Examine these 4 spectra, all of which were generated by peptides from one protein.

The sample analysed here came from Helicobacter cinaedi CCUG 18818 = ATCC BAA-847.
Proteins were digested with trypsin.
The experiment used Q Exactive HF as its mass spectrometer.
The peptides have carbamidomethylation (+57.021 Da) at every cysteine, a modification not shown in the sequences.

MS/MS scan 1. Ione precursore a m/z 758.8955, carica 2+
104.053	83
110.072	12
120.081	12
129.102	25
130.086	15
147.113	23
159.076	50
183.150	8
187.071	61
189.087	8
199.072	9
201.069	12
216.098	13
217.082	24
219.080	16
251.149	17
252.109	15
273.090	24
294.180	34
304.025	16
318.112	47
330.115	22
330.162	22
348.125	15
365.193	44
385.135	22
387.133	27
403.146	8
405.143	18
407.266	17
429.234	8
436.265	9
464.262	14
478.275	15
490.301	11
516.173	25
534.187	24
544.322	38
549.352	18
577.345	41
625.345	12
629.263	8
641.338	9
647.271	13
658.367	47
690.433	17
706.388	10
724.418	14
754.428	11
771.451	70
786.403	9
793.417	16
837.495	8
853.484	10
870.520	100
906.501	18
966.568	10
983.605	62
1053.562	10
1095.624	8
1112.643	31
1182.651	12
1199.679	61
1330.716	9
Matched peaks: imm(M) (104.053); imm(H) (110.072); imm(F) (120.081); y1-H2O (129.102); y1-NH3 (130.086); y1 (147.113); a2 (159.076); b2 (187.071); int(SE-CO) (189.087); int(SE-H2O) (199.072); int(MS-H2O) (201.069); int(SE) (217.082); int(MS) (219.080); int(HL) (251.149); int(NH) (252.109); y2 (294.180); b3 (318.112); int(MSE) (348.125); int(LNH) (365.193); b4-H2O (387.133); b4 (405.143); y3 (407.266); int(SEIV) (429.234); int(VLNH) (464.262); int(LNHL) (478.275); b5-H2O (516.173); b5 (534.187); y4 (544.322); b6-H2O (629.263); y5-NH3 (641.338); b6 (647.271); y5 (658.367); y6-NH3 (754.428); y6 (771.451); y7 (870.520); y8-NH3 (966.568); y8 (983.605); y9-NH3 (1095.624); y9 (1112.643); y10-NH3 (1182.651); y10 (1199.679); y11 (1330.716)
Best hit: DAMSEIVLNHLFK - 99%

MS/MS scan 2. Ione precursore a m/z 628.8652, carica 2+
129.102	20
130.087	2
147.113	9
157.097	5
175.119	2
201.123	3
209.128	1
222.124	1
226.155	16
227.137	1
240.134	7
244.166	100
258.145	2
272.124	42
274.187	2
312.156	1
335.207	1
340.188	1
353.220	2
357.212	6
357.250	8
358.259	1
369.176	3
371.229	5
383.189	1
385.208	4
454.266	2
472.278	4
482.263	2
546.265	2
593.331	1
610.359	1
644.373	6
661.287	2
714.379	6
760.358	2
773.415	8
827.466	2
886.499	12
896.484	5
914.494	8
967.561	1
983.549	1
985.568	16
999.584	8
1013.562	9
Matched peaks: y1 (175.119); b2-H2O (240.134); b2 (258.145); y2 (274.187); b3-H2O (353.220); b3 (371.229); y6 (644.373); y7 (773.415); y8 (886.499); b9 (983.549); y9 (999.584)
Best hit: EKIIEGIAEVR - 99%

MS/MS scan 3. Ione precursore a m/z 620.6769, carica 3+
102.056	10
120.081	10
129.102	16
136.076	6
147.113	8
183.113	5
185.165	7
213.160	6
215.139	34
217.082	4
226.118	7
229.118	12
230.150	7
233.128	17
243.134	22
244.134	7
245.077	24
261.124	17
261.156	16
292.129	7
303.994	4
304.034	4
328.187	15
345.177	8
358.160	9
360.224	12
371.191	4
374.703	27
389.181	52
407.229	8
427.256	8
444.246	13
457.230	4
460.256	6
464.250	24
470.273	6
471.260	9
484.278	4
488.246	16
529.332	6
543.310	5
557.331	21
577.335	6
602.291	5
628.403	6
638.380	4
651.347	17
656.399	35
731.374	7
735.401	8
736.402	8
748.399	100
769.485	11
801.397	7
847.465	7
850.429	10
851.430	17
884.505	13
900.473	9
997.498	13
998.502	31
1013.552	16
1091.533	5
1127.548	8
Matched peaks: imm(E) (102.056); y1-H2O (129.102); imm(Y) (136.076); y1 (147.113); int(VI-CO) (185.165); int(VI) (213.160); int(DE-CO) (217.082); int(ID) (229.118); b2 (230.150); int(PY-CO) (233.128); int(DE) (245.077); int(PY) (261.124); y2 (261.156); int(YQ) (292.129); int(DVI) (328.187); b3 (345.177); int(IDE) (358.160); y3 (360.224); y6++ (374.703); int(PYQ) (389.181); int(DVIV) (427.256); b4 (444.246); int(VIDE) (457.230); y4-H2O (470.273); y4-NH3 (471.260); a5 (529.332); b5 (557.331); int(PYQVN) (602.291); a6 (628.403); y5 (651.347); b6 (656.399); y6-NH3 (731.374); y6 (748.399); b7 (769.485); y7 (847.465); b8 (884.505); b9 (1013.552); y9 (1091.533)
Best hit: TKDVIVIDEVPYQVNK - 99%

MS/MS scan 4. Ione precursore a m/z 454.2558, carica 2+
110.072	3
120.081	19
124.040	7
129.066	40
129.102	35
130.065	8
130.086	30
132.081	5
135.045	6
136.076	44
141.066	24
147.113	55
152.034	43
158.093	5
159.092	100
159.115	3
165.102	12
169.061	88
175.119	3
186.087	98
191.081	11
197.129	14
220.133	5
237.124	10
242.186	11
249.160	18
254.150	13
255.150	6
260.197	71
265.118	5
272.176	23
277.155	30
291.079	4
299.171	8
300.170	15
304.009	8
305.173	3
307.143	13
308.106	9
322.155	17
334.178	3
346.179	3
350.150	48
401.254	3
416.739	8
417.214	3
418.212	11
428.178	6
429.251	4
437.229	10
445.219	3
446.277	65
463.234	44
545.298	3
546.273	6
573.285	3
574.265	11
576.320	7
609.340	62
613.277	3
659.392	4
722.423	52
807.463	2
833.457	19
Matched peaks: y1-H2O (129.102); y1-NH3 (130.086); imm(Y) (136.076); y1 (147.113); a2 (158.093); imm(W) (159.092); b2-NH3 (169.061); b2 (186.087); y2-H2O (242.186); int(LY-CO) (249.160); y2 (260.197); int(WL-CO) (272.176); int(LY) (277.155); b3 (299.171); int(WL) (300.170); y4++ (305.173); int(YW-CO) (322.155); int(YW) (350.150); y3-NH3 (429.251); y3 (446.277); int(LYW) (463.234); int(LYWL) (576.320); y4 (609.340); y5 (722.423); y6-NH3 (833.457)
Best hit: GQLYWLK - 99%

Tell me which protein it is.
DNA gyrase subunit A (gyrA, A0ABN0BA72).

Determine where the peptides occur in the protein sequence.
TKDVIVIDEVPYQVNK (254-269), EKIIEGIAEVR (282-292), DAMSEIVLNHLFK (309-321), GQLYWLK (562-568).

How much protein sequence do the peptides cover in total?
47 of its 824 residues (6%).